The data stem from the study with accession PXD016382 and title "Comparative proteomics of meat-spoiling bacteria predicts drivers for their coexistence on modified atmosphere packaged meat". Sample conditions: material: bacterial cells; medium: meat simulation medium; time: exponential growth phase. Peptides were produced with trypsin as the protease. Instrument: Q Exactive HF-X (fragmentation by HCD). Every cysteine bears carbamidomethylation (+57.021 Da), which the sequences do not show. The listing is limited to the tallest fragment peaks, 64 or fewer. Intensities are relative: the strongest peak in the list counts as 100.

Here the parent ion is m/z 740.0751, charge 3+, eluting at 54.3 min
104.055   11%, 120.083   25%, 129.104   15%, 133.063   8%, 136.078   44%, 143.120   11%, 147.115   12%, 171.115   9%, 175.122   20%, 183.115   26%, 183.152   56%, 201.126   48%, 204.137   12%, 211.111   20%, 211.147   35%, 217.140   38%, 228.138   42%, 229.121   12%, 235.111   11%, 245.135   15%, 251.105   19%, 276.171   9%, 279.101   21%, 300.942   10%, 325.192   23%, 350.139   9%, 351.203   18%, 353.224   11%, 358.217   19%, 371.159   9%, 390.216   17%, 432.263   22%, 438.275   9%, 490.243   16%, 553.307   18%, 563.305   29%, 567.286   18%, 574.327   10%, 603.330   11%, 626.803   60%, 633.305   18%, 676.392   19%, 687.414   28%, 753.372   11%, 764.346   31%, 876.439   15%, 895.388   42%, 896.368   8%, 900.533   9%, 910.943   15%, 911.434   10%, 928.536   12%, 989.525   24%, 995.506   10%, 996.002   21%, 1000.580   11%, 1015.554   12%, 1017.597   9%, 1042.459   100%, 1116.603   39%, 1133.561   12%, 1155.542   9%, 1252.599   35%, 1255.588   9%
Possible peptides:
1. MIEKYPNLITDNVLQEGIK (prob. 0.99)
Chemical formula: C99H164N24O31S; Monoisotopic mass: 2217.1715 Da; Error: +14.4 ppm; Matched intensity: 20%; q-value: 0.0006; Order not fixed by the main ion series: M1-I2, E3-N7, N12-V13, Q15-I18
Fragment ions:
147.12 y1 +K
574.33 y5
687.41 y6 +L
900.53 y8 +NV
1015.55 y9 +D
1116.60 y10 +T
245.14 b2 +MI
876.44 b7
989.53 b8 +L
129.10 y1-18
217.14 a2
104.06 imm M
136.08 imm Y